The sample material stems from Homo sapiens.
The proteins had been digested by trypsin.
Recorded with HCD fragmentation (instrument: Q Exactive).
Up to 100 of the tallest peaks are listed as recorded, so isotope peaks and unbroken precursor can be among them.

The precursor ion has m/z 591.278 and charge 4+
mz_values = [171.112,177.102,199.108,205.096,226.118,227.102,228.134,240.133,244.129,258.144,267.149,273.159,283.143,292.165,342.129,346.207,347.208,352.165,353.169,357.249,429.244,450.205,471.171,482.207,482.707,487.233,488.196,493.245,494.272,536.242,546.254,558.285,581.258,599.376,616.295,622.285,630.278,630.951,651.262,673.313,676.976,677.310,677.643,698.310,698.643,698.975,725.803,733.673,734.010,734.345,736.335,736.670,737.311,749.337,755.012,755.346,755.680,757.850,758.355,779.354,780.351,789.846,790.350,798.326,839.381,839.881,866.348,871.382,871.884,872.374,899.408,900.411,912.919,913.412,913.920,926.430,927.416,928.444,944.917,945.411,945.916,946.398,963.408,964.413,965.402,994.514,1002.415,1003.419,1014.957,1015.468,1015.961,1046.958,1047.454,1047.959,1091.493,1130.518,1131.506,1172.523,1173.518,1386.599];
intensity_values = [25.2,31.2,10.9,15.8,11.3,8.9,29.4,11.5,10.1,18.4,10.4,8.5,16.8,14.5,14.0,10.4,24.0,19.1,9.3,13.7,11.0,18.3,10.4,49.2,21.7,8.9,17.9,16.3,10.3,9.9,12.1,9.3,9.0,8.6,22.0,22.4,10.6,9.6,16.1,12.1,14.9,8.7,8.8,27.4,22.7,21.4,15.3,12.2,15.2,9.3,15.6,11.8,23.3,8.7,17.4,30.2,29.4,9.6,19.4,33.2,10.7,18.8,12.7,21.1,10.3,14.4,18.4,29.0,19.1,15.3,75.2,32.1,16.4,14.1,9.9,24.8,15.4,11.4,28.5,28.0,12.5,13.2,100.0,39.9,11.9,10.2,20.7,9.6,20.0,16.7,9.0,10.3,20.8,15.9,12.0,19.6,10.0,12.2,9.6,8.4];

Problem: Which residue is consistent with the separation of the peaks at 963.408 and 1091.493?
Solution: The distance between the peaks is 128.085, which fits the residue mass of lysine (K), 128.095.

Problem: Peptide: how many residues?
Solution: 20 amino acid residues.

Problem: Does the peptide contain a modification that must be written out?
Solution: Affirmative: oxidation on M17.

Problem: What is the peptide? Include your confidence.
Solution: VGLGFFYKDEDKPEDEM(ox)AQK (99%)

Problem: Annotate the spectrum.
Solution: 346.207 [y3], 493.245 [y4], 622.285 [y5], 737.311 [y6], 866.348 [y7], 963.408 [y8], 482.207 [y8^2], 1091.493 [y9], 546.254 [y9^2], 725.803 [y12^2], 789.846 [y13^2], 871.382 [y14^2], 581.258 [y14^3], 944.917 [y15^2], 630.278 [y15^3], 1046.958 [y17^2], 698.310 [y17^3], 755.012 [y19^3], 258.144 [y2-NH3], 429.244 [y4-CH4SO], 558.285 [y5-CH4SO], 673.313 [y6-CH4SO], 899.408 [y8-CH4SO], 450.205 [y8-CH4SO^2], 1386.599 [y12-CH4SO], 757.850 [y13-CH4SO^2], 839.381 [y14-CH4SO^2], 912.919 [y15-CH4SO^2], 1014.957 [y17-CH4SO^2], 926.430 [b16-H2O^2], 228.134 [internal-GLG], 342.129 [internal-PED], 352.165 [internal-GFF], 471.171 [internal-PEDE], 488.196 [internal-KDED], 353.169 [internal-GFF M+1], 482.707 [y8^2 M+1], 698.643 [y17^3 M+1], 698.975 [y17^3 M+2], 755.346 [y19^3 M+1], 755.680 [y19^3 M+2], 790.350 [y13^2 M+1], 839.881 [y14-CH4SO^2 M+1], 871.884 [y14^2 M+1], 900.411 [y8-CH4SO M+1], 945.411 [y15^2 M+1], 945.916 [y15^2 M+2], 964.413 [y8 M+1], 1015.468 [y17-CH4SO^2 M+1], 1015.961 [y17-CH4SO^2 M+2], 1047.454 [y17^2 M+1], 1047.959 [y17^2 M+2]

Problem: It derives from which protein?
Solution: Calmodulin-regulated spectrin-associated protein 3 (CAMSAP3, Q9P1Y5), residues 883 to 902.

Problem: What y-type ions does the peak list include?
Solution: y3, y4, y5, y6, y7, y8, y9, y12, y13, y14, y15, y17 and y19.